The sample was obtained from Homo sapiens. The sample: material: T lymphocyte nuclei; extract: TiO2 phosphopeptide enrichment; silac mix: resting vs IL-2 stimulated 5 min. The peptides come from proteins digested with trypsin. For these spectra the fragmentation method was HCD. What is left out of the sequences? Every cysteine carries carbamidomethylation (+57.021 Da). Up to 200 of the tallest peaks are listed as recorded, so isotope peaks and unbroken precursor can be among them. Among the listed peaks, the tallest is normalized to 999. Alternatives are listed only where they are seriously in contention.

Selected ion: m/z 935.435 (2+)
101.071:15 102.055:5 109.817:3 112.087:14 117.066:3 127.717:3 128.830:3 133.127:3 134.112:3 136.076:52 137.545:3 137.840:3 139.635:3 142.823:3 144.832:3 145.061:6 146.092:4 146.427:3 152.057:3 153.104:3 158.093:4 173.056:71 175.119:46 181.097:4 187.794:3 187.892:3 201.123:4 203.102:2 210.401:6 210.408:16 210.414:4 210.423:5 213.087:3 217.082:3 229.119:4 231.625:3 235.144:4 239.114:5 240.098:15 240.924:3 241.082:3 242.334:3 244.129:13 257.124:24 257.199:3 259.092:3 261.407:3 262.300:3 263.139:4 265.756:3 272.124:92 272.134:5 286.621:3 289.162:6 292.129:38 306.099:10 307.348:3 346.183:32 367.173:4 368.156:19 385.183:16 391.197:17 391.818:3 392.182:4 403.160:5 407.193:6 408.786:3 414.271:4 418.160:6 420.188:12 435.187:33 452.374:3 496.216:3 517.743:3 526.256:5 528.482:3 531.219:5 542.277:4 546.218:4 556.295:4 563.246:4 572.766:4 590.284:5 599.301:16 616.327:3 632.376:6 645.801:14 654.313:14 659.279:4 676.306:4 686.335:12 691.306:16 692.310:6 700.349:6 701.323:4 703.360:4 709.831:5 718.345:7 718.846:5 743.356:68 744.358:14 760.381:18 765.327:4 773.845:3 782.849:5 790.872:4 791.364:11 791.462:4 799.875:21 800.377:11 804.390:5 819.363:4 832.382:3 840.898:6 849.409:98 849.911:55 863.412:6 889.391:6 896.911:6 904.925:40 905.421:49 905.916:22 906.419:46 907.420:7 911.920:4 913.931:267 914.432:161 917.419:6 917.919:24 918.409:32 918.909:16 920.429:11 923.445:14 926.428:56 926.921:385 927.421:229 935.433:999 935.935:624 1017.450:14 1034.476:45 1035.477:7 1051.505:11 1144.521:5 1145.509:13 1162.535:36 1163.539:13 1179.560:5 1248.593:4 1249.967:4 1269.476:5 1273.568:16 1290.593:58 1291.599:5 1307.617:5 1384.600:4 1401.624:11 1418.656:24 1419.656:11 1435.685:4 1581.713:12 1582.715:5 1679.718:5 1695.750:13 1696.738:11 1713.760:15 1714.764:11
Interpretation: [Carbamyl]-EVYQQQQYGSGGRGNR
Est. probability: 99%
Could also be: none in contention
Chemical formula: C76H116N28O28 | Calculated monoisotopic mass: 1868.8514 Da | Cleavages seen: 13 of 15 | Protein match: Heterogeneous nuclear ribonucleoprotein A/B (HNRNPAB, Q99729) | Organism: Homo sapiens | Order not fixed by the main ion series: G11-R13
Ions assigned: [(101.071, "imm Q"), (102.055, "imm E"), (112.087, "imm R-17"), (136.076, "imm Y"), (145.061, "a1"), (158.093, "y1-17"), (173.056, "b1"), (175.119, "y1"), (235.144, "internal VY-28"), (244.129, "a2"), (257.124, "internal QQ"), (263.139, "internal VY"), (272.124, "b2"), (272.134, "y2-17"), (289.162, "y2"), (292.129, "internal YQ"), (346.183, "y3"), (385.183, "internal QQQ"), (391.197, "internal VYQ"), (407.193, "a3"), (420.188, "internal YQQ"), (435.187, "b3"), (517.743, "y10-17^2"), (526.256, "y10^2"), (542.277, "y5-17"), (546.218, "b4-17"), (563.246, "b4"), (590.284, "y11^2"), (599.301, "y6-17"), (616.327, "y6"), (645.801, "y12-17^2"), (654.313, "y12^2"), (686.335, "y7-17"), (691.306, "b5"), (692.310, "b5 isotope"), (703.360, "y7"), (709.831, "y13-17^2"), (718.345, "y13^2"), (718.846, "y13^2 isotope"), (743.356, "y8-17"), (744.358, "y8-17 isotope"), (760.381, "y8"), (782.849, "b14-17^2"), (790.872, "y14-18^2"), (791.364, "b14^2"), (799.875, "y14^2"), (800.377, "y14^2 isotope"), (819.363, "b6"), (840.898, "y15-17^2"), (849.409, "y15^2"), (849.911, "y15^2 isotope"), (923.445, "y9"), (926.428, "parent-18^2"), (926.921, "parent-17^2"), (927.421, "parent-17^2 isotope"), (935.433, "parent^2"), (935.935, "parent^2 isotope"), (1034.476, "y10-17"), (1035.477, "y10-17 isotope"), (1051.505, "y10"), (1162.535, "y11-17"), (1163.539, "y11-17 isotope"), (1179.560, "y11"), (1290.593, "y12-17"), (1291.599, "y12-17 isotope"), (1307.617, "y12"), (1418.656, "y13-17"), (1419.656, "y13-17 isotope"), (1435.685, "y13"), (1581.713, "b14"), (1582.715, "b14 isotope"), (1695.750, "b15")]